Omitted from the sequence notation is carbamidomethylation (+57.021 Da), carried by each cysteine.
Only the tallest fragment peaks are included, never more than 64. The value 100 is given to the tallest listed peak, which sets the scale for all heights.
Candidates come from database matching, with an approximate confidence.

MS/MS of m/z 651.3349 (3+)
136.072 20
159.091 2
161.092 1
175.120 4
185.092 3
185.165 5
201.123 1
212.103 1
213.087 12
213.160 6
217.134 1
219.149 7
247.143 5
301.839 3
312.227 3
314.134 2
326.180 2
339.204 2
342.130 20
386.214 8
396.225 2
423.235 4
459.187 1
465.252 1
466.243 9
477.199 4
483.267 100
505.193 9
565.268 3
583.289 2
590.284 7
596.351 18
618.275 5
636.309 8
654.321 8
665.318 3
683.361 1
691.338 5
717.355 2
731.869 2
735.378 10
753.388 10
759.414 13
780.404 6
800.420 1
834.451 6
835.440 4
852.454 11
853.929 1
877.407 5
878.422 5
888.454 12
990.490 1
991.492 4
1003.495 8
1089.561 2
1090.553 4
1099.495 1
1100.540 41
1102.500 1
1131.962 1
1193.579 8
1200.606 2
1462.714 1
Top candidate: ATGQGPAAVVPDEYLPPNR
Match confidence: 99%
PTMs: none
Chemical formula: C86H134N24O28
Precursor error: +1.5 ppm
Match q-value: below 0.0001
Source protein: RRM domain-containing protein (SMACR_03799, A0A8S9A352)
Protein's organism: Sordaria macrospora
Precursor neutral mass: 1950.983 Da
Order taken from the database: A1-A7, P17-N18
Marked peaks:
  483.267 y4
  1100.540 y9
  342.130 internal PDE
  596.351 y5
  759.414 y6
  213.087 internal PD
  888.454 y7
  852.454 b10
  753.388 b9
  735.378 b9-H2O
  466.243 y4-NH3
  505.193 internal PDEY
  386.214 y3
  636.309 b8-H2O
  654.321 b8
  1193.579 b13
  1003.495 y8
  834.451 b10-H2O
  618.275 internal PDEYL
  175.120 y1
  835.440 b10-NH3
  185.092 internal PD-CO
  565.268 b7-H2O
  583.289 b7
  339.204 internal PAAV
  212.103 b3-H2O

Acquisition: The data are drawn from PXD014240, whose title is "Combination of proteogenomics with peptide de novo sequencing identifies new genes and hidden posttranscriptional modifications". Sample species: Sordaria macrospora. Conditions of this sample: strain: R19027 (wild type); genotype: wild type; genome: PRJNA391581; material: mycelium; time: 7 days; medium: BMM liquid medium; method: trypsin digestion, pH 8. Digested with trypsin.